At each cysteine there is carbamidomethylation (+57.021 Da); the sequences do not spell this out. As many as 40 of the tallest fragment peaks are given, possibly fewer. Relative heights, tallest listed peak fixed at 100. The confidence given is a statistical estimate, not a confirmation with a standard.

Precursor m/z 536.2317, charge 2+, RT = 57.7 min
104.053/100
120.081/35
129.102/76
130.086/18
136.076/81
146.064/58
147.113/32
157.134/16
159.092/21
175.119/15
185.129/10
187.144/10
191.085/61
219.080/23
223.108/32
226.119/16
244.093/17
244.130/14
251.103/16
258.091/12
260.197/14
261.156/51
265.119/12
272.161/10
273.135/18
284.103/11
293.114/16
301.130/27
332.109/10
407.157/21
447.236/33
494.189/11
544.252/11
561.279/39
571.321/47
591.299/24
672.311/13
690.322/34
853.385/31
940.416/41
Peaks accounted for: y1 +K at 147.113 | y2 +N at 261.156 | y3 +W at 447.236 | y4 +N at 561.279 | y5 +E at 690.322 | y6 +Y at 853.385 | y7 +S at 940.416 | b2 +MS at 219.080 | y1-H2O at 129.102 | y1-NH3 at 130.086 | y2-NH3 at 244.130 | y4-NH3 at 544.252 | y5-H2O at 672.311 | a2 at 191.085 | int SY-CO at 223.108 | int EN at 244.093 | int SY at 251.103 | int YE-CO at 265.119 | int NW-CO at 273.135 | int YE at 293.114 | int NW at 301.130 | int YEN at 407.157 | int SYEN at 494.189 | immonium M at 104.053 | immonium Y at 136.076 | immonium W at 159.092
Possible sequences: {"MSYENWNK": 0.99}
PTMs: none | Chemical formula: C47H66N12O15S | Calculated monoisotopic mass: 1070.4491 Da | Share of listed intensity explained: 75% | Cleavages seen: 7 of 7 | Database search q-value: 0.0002 | Observed mass: 1070.449 Da | Order taken from the database: none

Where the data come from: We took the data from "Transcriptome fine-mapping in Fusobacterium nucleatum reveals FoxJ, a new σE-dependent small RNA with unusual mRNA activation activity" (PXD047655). The sample was prepared from Fusobacterium nucleatum subsp. nucleatum ATCC 23726. Recorded for this sample: strain: ATCC 23726; material: cells; genome: NZ_CP028109.1. The digest was prepared with trypsin. Note that the data were acquired on Orbitrap Fusion with HCD fragmentation.